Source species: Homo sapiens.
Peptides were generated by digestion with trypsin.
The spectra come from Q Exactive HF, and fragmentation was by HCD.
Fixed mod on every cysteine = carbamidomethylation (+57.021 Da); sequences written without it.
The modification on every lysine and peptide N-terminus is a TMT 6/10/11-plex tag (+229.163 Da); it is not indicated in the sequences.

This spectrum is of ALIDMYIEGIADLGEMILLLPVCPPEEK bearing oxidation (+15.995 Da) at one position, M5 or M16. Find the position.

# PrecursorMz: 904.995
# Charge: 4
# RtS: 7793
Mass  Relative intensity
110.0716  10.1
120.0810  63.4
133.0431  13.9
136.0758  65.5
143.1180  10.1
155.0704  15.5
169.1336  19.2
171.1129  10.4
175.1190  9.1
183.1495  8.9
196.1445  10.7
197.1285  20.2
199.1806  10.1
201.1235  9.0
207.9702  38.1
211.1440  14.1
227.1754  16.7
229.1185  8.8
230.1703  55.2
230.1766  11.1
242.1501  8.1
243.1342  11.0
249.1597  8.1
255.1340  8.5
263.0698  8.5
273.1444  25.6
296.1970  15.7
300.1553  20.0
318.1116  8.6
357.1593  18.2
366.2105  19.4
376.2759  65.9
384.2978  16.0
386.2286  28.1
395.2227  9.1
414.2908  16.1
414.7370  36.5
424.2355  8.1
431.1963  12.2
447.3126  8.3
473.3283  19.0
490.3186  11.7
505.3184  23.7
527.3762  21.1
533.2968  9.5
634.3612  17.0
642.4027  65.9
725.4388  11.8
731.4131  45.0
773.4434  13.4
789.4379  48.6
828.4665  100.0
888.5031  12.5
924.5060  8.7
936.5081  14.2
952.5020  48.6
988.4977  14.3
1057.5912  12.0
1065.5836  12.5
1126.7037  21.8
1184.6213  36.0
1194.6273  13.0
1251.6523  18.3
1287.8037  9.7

M5 fits b5 at 789.4379, b6 at 952.5020 and b9 at 1251.6523; the alternative, M16, fails to. Position of the modification: M5. Written out: ALIDM[Oxidation]YIEGIADLGEMILLLPVCPPEEK.

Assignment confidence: 90%
Matched peaks: y5 = 828.4665; y1 = 376.2759; b4 = 642.4027; imm(Y) = 136.0758; cleaved tag = 230.1703; b6 = 952.5020; b5 = 789.4379; y4 = 731.4131; y5^2 = 414.7370; y8 = 1184.6213; y2 = 505.3184; b3 = 527.3762; internal-PV = 197.1285; internal-IEG = 300.1553; y4^2 = 366.2105; internal-PV-CO = 169.1336; b9 = 1251.6523; internal-PVC = 357.1593; y3 = 634.3612; internal-LI = 227.1754; b2 = 414.2908; y6 = 988.4977; internal-LP = 211.1440; imm(C(cam)) = 133.0431; b8 = 1194.6273; b6-CH4SO = 888.5031; b7 = 1065.5836; internal-LGEM = 431.1963; b5-CH4SO = 725.4388; internal-IE = 243.1342; internal-GI = 171.1129; internal-LI-CO = 199.1806; internal-GI-CO = 143.1180; internal-ID-CO = 201.1235; internal-LP-CO = 183.1495; internal-ID = 229.1185; a6 = 924.5060; internal-GEM = 318.1116; internal-DM[Oxidation] = 263.0698; internal-GIA = 242.1501